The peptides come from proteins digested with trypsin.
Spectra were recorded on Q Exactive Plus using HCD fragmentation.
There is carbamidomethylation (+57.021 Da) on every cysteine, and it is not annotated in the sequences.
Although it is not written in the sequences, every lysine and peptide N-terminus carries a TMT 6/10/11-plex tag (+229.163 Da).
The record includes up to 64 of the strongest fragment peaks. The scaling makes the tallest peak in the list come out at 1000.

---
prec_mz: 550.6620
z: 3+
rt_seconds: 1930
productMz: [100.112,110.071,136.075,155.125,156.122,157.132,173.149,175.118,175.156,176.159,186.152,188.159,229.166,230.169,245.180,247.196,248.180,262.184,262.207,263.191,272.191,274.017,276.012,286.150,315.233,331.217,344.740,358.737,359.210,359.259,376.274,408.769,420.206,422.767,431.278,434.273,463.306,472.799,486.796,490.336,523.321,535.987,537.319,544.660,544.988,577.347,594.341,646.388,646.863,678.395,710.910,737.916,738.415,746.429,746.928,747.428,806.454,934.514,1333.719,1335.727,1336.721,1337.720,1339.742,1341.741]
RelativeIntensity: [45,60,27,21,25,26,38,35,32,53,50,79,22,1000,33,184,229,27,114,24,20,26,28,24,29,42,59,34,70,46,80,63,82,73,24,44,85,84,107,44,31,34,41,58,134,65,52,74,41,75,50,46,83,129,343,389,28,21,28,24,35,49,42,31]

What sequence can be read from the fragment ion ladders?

Since the precursor at m/z 550.6620 has charge 3+, its neutral mass is 1648.964 Da.

From a start of water plus a proton (19.018), the y ions read from the C-terminal end:
y1 376.274: +357.256 = K(+229.16)
y2 463.306: +87.032 = S
y3 577.347: +114.041 = N
y4 678.395: +101.048 = T
y5 806.454: +128.059 = Q
y6 934.514: +128.060 = Q
From the final y ion to the full peptide (MH+): 715.46 = a mass that would fit E + K(+229.16), after taking off the terminal +229.16

Reading, N- to C-terminus: (715.46 Da)QQTNSK (unresolved stretches are given as masses).

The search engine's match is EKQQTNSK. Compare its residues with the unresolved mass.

[TMT6plex]-EK[TMT6plex] accounts for the 715.46 gap (calc. 715.463).
Total: 1648.972 Da calculated, 1648.964 Da from the precursor.

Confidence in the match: very strong, 99%
Interpreted peaks:
230.17  whole tag
331.22  a1
358.74  b2(2+)
359.21  b1
376.27  y1
422.77  b3(2+)
463.31  y2
486.80  b4(2+)
537.32  b5(2+)
544.66  precursor-18(3+)
544.99  precursor-17(3+)
577.35  y3
594.34  b6(2+)
646.39  y7(2+)
678.40  y4
806.45  y5
934.51  y6